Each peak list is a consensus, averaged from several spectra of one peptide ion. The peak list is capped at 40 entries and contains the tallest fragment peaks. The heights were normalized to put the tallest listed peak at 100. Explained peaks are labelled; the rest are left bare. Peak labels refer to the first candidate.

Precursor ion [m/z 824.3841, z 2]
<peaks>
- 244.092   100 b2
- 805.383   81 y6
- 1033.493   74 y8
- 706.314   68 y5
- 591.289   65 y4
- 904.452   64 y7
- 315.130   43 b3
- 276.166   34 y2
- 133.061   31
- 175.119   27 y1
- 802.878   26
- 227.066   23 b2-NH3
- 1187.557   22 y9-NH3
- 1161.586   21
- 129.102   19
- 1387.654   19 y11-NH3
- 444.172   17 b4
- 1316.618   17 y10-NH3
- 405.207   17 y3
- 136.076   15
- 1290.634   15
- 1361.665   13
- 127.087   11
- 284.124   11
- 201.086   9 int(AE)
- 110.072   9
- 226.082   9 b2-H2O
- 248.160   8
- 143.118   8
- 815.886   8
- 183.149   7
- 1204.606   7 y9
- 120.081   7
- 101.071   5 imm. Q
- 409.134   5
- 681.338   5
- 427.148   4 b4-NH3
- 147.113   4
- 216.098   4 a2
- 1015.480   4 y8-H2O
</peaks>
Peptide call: DQAEK[Carbamyl]EVVDWETR
Reliability: 99%
Modifications: carbamylation on K5
Elemental formula: C69H106N20O27
Matched intensity: 76%
Cleavages seen: 11 of 12
Source protein: UPF0337 protein YjbJ (yjbJ, P68206)
Location: 52-64
Taxon: Escherichia coli
Order taken from the database: D1-Q2

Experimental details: Organism(s): Escherichia coli. Fragmentation: HCD.